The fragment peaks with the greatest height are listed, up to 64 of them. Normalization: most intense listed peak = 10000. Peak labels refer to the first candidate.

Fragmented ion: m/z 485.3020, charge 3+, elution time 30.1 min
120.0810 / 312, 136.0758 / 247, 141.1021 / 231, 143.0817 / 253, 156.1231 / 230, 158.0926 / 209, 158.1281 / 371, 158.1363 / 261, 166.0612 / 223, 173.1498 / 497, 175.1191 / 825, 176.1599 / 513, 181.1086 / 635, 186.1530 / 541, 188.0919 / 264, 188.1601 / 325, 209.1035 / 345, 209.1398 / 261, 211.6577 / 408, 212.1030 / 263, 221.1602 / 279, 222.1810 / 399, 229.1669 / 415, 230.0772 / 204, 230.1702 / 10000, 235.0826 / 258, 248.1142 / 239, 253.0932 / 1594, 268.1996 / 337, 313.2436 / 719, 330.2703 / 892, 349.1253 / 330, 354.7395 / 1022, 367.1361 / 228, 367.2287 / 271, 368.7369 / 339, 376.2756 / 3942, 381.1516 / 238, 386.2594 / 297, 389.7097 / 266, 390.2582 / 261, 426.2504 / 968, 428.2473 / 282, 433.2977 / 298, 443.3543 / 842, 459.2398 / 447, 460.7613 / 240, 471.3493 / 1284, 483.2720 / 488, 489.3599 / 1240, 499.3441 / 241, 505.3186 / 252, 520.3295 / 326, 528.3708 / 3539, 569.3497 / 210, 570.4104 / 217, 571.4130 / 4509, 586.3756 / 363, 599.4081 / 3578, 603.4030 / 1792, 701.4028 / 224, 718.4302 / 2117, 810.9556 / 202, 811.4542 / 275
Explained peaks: 376.2756 -> y1 +K[TMT6plex], 489.3599 -> y2 +L, 603.4030 -> y3 +N, 718.4302 -> y4 +D, 428.2473 -> y5^2 +H, 471.3493 -> b2 +K[TMT6plex]L, 528.3708 -> b3 +G, 599.4081 -> b4 +A, 368.7369 -> b5^2 +H, 426.2504 -> b6^2 +D, 483.2720 -> b7^2 +N, 586.3756 -> y3-NH3, 701.4028 -> y4-NH3, 330.2703 -> a1, 443.3543 -> a2, 571.4130 -> a4, 181.1086 -> internal AH-CO, 209.1035 -> internal AH, 230.0772 -> internal DN, 253.0932 -> internal HD, 367.1361 -> internal HDN, 381.1516 -> internal GAHD, 230.1702 -> whole tag
Best candidate: K[TMT6plex]LGAHDNLK[TMT6plex] 85% or [TMT6plex]-KLGAHDNLK[TMT6plex] 10%
Same sequence; the site is what is uncertain.
Mods: a TMT 6/10/11-plex tag on K1 and a TMT 6/10/11-plex tag on K9; Molecular formula: C59[13C]8H114N16[15N]2O17; Calculated monoisotopic mass: 1452.8818 Da; Error: +1.6 ppm; Matched intensity: 74%; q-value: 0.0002; Measured neutral mass: 1452.884 Da; Order taken from the database: K1-L2

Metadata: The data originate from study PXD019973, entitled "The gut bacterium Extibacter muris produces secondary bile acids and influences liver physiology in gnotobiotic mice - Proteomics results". Sampled organism(s): Mus musculus. Liver lysed in urea/CHAPS buffer, desalted, TMT-10-plex labelled; nano-UPLC (C18, 150 min gradient) on Q Exactive HF; search against mouse UniProt in ProteomeDiscoverer 2.2. Proteins were proteolysed with trypsin. The peptides were measured on Q Exactive HF.